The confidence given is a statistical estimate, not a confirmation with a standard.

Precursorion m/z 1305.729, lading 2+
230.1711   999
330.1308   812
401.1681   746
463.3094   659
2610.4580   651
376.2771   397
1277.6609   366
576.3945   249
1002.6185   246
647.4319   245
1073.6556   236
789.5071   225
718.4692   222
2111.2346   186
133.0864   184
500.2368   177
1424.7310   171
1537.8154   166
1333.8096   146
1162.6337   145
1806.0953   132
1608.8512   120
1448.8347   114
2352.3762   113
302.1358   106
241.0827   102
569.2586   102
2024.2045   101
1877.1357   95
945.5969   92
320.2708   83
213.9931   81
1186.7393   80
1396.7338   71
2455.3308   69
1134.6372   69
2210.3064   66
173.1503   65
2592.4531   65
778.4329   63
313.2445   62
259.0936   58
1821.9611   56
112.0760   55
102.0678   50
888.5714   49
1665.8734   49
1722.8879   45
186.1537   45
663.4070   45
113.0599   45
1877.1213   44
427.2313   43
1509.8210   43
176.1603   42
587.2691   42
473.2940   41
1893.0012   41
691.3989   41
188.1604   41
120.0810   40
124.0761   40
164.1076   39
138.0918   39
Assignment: [Acetyl]-TDAAVSFAK[TMT6plex]DFLAGGVAAAISK[TMT6plex]
How sure: firm
Competing matches: -
PTMs: acetylation on the N-terminus, a TMT 6/10/11-plex tag on K9 and a TMT 6/10/11-plex tag on K22
Elemental formula: C113[13C]8H194N26[15N]2O35
Explained intensity: 88%
Bond coverage: 20 of 21
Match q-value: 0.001
Measured neutral mass: 2609.443 Da
Explained peaks: {"y1": 376.2771, "y2": 463.3094, "y3": 576.3945, "y4": 647.4319, "y5": 718.4692, "y6": 789.5071, "y7": 888.5714, "y8": 945.5969, "y9": 1002.6185, "y10": 1073.6556, "y11": 1186.7393, "y12": 1333.8096, "y13": 1448.8347, "y14": 1806.0953, "y15": 1877.1213, "y16": 2024.2045, "y17": 2111.2346, "y18": 2210.3064, "y20": 2352.3762, "b2": 259.0936, "b3": 330.1308, "b4": 401.1681, "b5": 500.2368, "b6": 587.2691, "b9": 1162.6337, "b10": 1277.6609, "b11": 1424.7310, "b12": 1537.8154, "b13": 1608.8512, "b14": 1665.8734, "b15": 1722.8879, "b16": 1821.9611, "b17": 1893.0012, "b2-H2O": 241.0827, "b6-H2O": 569.2586, "a3": 302.1358, "a9": 1134.6372, "a11": 1396.7338, "a12": 1509.8210, "precursor": 2610.4580, "K[TMT6plex]D internal": 473.2940, "SFAK[TMT6plex] internal": 663.4070, "FAK[TMT6plex]D internal": 691.3989, "imm F": 120.0810, "cleaved tag": 230.1711}

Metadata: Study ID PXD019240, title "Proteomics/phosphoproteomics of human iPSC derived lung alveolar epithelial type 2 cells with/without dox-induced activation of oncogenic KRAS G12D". The sample under study is from Homo sapiens. The sample: strain: iPSC line with NKX2-1 GFP and SFTPC tdTomato reporters; material: iPSC-derived alveolar epithelial type 2 cells; genotype: doxycycline-inducible KRAS G12D in AAVS1; extract: whole proteome; tmt mix: doxycycline vs vehicle. The proteins had been digested by trypsin. Instrument: Q Exactive HF-X. Multiply charged fragments may be listed at their singly charged m/z, since the data were charge-deconvoluted.